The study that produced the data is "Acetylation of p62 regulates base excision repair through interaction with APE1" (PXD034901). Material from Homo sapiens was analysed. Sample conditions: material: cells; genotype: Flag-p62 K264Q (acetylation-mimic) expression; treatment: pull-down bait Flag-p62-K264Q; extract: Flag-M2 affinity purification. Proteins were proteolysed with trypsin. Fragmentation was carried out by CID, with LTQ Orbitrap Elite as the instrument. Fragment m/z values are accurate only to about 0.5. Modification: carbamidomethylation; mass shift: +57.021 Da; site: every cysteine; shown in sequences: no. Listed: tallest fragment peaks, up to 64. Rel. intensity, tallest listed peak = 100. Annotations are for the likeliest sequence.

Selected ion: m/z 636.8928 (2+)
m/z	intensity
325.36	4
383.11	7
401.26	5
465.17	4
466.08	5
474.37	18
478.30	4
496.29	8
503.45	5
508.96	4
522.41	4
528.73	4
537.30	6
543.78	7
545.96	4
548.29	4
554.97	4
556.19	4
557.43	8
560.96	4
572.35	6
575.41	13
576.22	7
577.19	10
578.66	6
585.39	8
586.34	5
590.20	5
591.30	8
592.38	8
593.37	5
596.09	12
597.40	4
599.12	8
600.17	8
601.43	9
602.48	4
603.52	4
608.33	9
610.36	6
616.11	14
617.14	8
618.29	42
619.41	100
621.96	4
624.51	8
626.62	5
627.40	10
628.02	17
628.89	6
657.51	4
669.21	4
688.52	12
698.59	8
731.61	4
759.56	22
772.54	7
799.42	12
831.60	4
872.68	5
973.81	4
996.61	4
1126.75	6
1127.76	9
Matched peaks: y4+ at 474.37, y5+ at 575.41, y6+ at 688.52, y7+ at 759.56, y8+ at 872.68, y9+ at 973.81, b4+ at 401.26, b6+ at 585.39, b7+ at 698.59, b8+ at 799.42, b11+ at 1126.75, b5-H2O+ at 496.29, parent-H2O++ at 628.02
Suggested sequence: (+27.99)-SIATLAITTLLK, probability 80%